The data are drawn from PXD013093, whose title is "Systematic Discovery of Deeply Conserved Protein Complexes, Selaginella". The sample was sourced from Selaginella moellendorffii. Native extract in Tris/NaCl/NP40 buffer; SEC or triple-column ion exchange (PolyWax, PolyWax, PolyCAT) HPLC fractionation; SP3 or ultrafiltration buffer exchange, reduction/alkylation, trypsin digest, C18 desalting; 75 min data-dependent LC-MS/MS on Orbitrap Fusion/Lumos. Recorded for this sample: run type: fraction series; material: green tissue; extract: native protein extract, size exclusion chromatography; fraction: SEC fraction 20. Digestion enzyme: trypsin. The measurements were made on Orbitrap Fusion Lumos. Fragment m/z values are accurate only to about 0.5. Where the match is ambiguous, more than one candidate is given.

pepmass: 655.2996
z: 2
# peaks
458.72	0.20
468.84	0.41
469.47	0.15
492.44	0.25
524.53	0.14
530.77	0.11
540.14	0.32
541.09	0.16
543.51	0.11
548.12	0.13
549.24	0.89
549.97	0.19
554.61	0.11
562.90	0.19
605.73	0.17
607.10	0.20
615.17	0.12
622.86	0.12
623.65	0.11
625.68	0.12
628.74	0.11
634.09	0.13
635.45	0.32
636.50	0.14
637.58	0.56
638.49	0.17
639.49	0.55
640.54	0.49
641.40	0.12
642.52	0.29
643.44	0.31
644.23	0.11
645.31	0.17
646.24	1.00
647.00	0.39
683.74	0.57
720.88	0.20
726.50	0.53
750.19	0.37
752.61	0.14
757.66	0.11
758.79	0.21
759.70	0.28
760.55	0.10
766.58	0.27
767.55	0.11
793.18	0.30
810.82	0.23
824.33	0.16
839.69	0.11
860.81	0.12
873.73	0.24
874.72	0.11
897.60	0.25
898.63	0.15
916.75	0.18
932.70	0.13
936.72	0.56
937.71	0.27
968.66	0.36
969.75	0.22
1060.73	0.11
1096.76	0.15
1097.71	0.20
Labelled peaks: 492.44 (y5), 639.49 (y6), 752.61 (y7), 839.69 (y8), 936.72 (y9), 468.84 (y9++), 932.70 (b8), 646.24 (precursor-H2O++), 937.71 (y9 13C)
Ranking:
1) EDEPSLFNSSGK (confidence 0.99)
Molecular formula: C55H84N14O23
Calculated mass: 1308.5834 Da
Matched intensity: 22%
Bond coverage: 6 of 11
Residues whose order the peaks leave open: E1-E3, S9-K12